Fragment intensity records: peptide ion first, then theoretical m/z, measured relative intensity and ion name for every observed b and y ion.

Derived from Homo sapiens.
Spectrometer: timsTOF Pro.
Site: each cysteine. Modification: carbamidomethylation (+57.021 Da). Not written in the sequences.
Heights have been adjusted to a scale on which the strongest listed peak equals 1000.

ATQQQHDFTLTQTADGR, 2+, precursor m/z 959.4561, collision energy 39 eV
<peaks>
{519.252, 1000} "y_5"
{647.311, 592} "y_6"
{694.327, 968} "b_6"
{748.358, 712} "y_7"
{809.354, 688} "b_7"
{861.442, 320} "y_8"
{962.490, 680} "y_9"
{1057.470, 720} "b_9"
{1170.554, 672} "b_10"
{1271.601, 552} "b_11"
</peaks>

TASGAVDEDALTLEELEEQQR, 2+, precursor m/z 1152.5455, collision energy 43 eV
<peaks>
{303.178, 989} "y_2"
{602.278, 1000} "b_7"
{689.321, 886} "y_5"
{731.321, 966} "b_8"
{1060.491, 511} "y_8"
</peaks>

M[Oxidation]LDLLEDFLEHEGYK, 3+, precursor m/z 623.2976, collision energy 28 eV
<peaks>
{261.127, 129} "b_2"
{367.198, 573} "y_3"
{376.154, 1000} "b_3"
{381.674, 918} "y_6^2"
{438.217, 316} "y_7^2"
{489.238, 438} "b_4"
{496.240, 959} "y_4"
{511.751, 585} "y_8^2"
{602.322, 468} "b_5"
{633.299, 462} "y_5"
{633.786, 509} "y_10^2"
{690.328, 579} "y_11^2"
{746.870, 625} "y_12^2"
{762.342, 631} "y_6"
{804.383, 509} "y_13^2"
{846.391, 368} "b_7"
{860.925, 515} "y_14^2"
{875.426, 444} "y_7"
{993.460, 181} "b_8"
{1022.494, 392} "y_8"
{1137.521, 374} "y_9"
{1266.564, 187} "y_10"
</peaks>

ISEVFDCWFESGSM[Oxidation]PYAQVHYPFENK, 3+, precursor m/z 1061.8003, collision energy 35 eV
<peaks>
{429.234, 894} "b_4"
{691.330, 862} "b_6"
{698.338, 596} "y_11^2"
{892.409, 627} "y_15^2"
{934.442, 660} "y_7"
{935.925, 585} "y_16^2"
{1167.020, 755} "y_19^2"
{1247.036, 1000} "y_20^2"
{1492.722, 213} "y_12"
</peaks>

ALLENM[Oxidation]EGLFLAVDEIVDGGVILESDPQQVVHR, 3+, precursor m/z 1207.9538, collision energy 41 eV
<peaks>
{427.255, 846} "b_4"
{654.339, 1000} "y_11^2"
{817.376, 758} "b_7"
{863.485, 978} "y_7"
{874.950, 692} "y_16^2"
{987.482, 220} "b_9"
</peaks>

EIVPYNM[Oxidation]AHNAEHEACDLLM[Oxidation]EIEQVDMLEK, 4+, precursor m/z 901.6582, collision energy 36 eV
<peaks>
{243.134, 751} "b_2"
{276.155, 587} "y_2"
{342.202, 491} "b_3"
{389.239, 469} "y_3"
{496.242, 746} "y_8^2"
{520.280, 701} "y_4"
{593.271, 610} "b_10^2"
{635.307, 587} "y_5"
{690.823, 1000} "y_11^2"
{716.361, 582} "b_6"
{734.375, 638} "y_6"
{862.434, 559} "y_7"
{941.896, 712} "b_16^2"
{976.954, 644} "y_16^2"
{991.477, 898} "y_8"
{999.409, 62} "b_17^2"
{1041.476, 113} "y_17^2"
{1055.952, 373} "b_18^2"
{1104.561, 209} "y_9"
{1112.494, 424} "b_19^2"
{1186.011, 124} "b_20^2"
{1210.045, 288} "y_20^2"
{1233.603, 627} "y_10"
{1380.639, 277} "y_11"
</peaks>

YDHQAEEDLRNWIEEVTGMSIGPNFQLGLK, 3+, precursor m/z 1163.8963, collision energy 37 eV
<peaks>
{430.302, 252} "y_4"
{705.429, 676} "y_6"
{910.467, 613} "y_17^2"
{916.525, 559} "y_8"
{973.547, 604} "y_9"
{1060.048, 1000} "y_19^2"
{1064.982, 360} "b_17^2"
{1086.631, 406} "y_10"
{1093.493, 964} "b_18^2"
{1173.663, 685} "y_11"
{1259.071, 757} "b_21^2"
{1287.582, 459} "b_22^2"
{1304.703, 414} "y_12"
</peaks>

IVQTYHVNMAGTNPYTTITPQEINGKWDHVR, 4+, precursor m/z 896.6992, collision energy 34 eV
<peaks>
{341.218, 922} "b_3"
{442.266, 721} "b_4"
{478.253, 1000} "b_8^2"
{579.292, 217} "b_10^2"
{658.327, 853} "b_12^2"
{715.348, 644} "b_13^2"
{739.879, 868} "y_12^2"
{763.875, 698} "b_14^2"
{790.402, 798} "y_13^2"
{845.406, 535} "b_15^2"
{895.930, 566} "b_16^2"
{897.468, 698} "y_15^2"
{897.469, 698} "y_7"
{947.992, 984} "y_16^2"
{955.500, 550} "b_8"
{1029.524, 860} "y_17^2"
{1078.050, 922} "y_18^2"
{1157.577, 209} "b_10"
{1214.599, 140} "b_11"
{1429.689, 520} "b_13"
</peaks>

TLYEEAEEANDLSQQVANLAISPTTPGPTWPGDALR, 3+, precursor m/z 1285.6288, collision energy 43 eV
<peaks>
{507.245, 1000} "b_4"
{583.801, 533} "y_11^2"
{628.341, 730} "y_6"
{636.288, 657} "b_5"
{707.325, 518} "b_6"
{733.375, 350} "y_14^2"
{833.433, 686} "y_16^2"
{836.367, 387} "b_7"
{925.494, 416} "y_18^2"
{965.410, 781} "b_8"
{982.515, 533} "y_19^2"
{1012.521, 307} "y_9"
{1036.447, 679} "b_9"
{1166.595, 482} "y_11"
{1195.627, 525} "y_23^2"
{1465.743, 328} "y_14"
</peaks>

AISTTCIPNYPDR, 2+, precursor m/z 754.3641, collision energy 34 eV
<peaks>
{387.199, 960} "y_3"
{474.256, 389} "b_5"
{634.286, 849} "b_6"
{664.305, 1000} "y_5"
{747.371, 317} "b_7"
{761.358, 627} "y_6"
{844.423, 707} "b_8"
{874.442, 476} "y_7"
{1034.472, 365} "y_8"
{1121.530, 976} "b_10"
{1135.520, 770} "y_9"
{1323.600, 238} "y_11"
</peaks>

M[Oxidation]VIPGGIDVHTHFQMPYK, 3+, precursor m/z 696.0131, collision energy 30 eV
<peaks>
{247.111, 397} "b_2"
{360.195, 869} "b_3"
{407.229, 515} "y_3"
{457.248, 259} "b_4"
{538.269, 145} "y_4"
{594.785, 1000} "y_9^2"
{637.322, 380} "b_12^2"
{644.319, 377} "y_10^2"
{666.328, 286} "y_5"
{701.832, 306} "y_11^2"
{786.885, 222} "y_13^2"
{813.396, 340} "y_6"
{815.396, 219} "y_14^2"
{863.922, 535} "y_15^2"
{920.464, 367} "y_16^2"
{950.455, 209} "y_7"
{1051.503, 195} "y_8"
{1188.562, 141} "y_9"
</peaks>